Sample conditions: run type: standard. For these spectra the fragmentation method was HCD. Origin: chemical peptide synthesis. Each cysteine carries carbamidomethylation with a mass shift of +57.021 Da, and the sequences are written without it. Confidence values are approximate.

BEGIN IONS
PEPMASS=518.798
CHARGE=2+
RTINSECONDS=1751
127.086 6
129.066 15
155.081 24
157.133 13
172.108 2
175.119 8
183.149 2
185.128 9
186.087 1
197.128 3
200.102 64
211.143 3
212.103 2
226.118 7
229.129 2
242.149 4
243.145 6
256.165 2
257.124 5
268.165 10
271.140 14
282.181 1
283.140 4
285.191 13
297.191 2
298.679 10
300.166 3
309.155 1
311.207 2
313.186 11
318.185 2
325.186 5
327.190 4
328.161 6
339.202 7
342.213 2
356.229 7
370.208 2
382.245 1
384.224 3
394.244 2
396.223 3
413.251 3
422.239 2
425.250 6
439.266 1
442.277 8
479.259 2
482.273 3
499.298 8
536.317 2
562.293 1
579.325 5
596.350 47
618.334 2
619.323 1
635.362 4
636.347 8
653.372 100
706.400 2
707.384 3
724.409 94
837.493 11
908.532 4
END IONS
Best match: GAALAGPGPGLR
Estimated confidence: 99%
Modifications: none
Formula: C45H77N15O13
Calculated mass: 1035.5825 Da
Bonds covered: 8 of 11
Observed mass: 1035.581 Da
Residues whose order the peaks leave open: G1-A2, P9-L11
Peak identities:
y_1 175.119
y_4 442.277
y_5 499.298
y_6 596.350
y_6^2+ 298.679
y_7 653.372
y_7^2+ 327.190
y_8 724.409
y_9 837.493
y_10 908.532
b_2 129.066
b_3 200.102
b_4 313.186
b_5 384.224
y_4-NH3 425.250
y_5-NH3 482.273
y_6-NH3 579.325
y_7-NH3 636.347
y_8-NH3 707.384
a_3 172.108
a_4 285.191
a_5 356.229
internal-GP-CO 127.086
internal-GP 155.081
internal-AL-CO 157.133
internal-AL 185.128
internal-GPG 212.103
internal-AGP 226.118
internal-LAG 242.149
internal-AAL 256.165
internal-PGL 268.165
internal-AGPG 283.140
internal-GPGP 309.155
internal-GPGL 325.186
internal-LAGP 339.202
internal-PGPGL 422.239